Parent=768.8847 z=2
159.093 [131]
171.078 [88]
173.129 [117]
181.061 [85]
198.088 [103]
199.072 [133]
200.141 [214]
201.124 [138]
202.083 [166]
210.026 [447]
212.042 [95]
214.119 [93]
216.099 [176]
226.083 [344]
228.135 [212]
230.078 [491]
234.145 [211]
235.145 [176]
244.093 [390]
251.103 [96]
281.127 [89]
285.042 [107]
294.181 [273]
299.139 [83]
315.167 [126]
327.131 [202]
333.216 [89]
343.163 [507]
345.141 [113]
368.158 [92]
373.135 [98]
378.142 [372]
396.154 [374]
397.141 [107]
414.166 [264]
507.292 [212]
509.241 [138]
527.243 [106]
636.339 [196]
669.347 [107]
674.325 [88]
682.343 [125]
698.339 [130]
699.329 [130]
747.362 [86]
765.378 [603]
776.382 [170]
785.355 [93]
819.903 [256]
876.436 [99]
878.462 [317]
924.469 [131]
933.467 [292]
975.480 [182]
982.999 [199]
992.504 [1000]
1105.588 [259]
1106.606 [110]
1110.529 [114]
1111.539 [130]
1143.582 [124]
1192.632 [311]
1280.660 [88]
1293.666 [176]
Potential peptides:
1) ENTSINIEENVFK: 99%
Explained intensity: 50% | Bond coverage: 9 of 12 | Neutral mass: 1535.755 Da | Order taken from the database: E1-N2, N10-V11, F12-K13
Peak assignments: {"173.13": "int(SI-CO)", "200.14": "int(IN-CO)", "201.12": "int(SI)", "214.12": "int(NV)", "216.10": "a2", "226.08": "b2-H2O", "228.14": "int(IN)", "244.09": "b2", "294.18": "y2", "315.17": "int(SIN)", "327.13": "b3-H2O", "343.16": "int(ENV)", "345.14": "b3", "373.14": "int(EEN)", "414.17": "b4-H2O", "507.29": "y4", "527.24": "b5-H2O", "636.34": "y5", "747.36": "y6-H2O", "765.38": "y6", "878.46": "y7", "975.48": "y8-NH3", "992.50": "y8", "1105.59": "y9", "1293.67": "y11"}

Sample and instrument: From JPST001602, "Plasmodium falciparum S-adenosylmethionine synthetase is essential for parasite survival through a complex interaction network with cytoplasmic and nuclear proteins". Sample details: organism: Plasmodium falciparum; strain: NF54; extract: streptavidin pull-down of biotinylated proteins; method: nanoLC-MS/MS Orbitrap Exploris 480 DDA positive mode. Enzyme: trypsin. Fragmentation | HCD.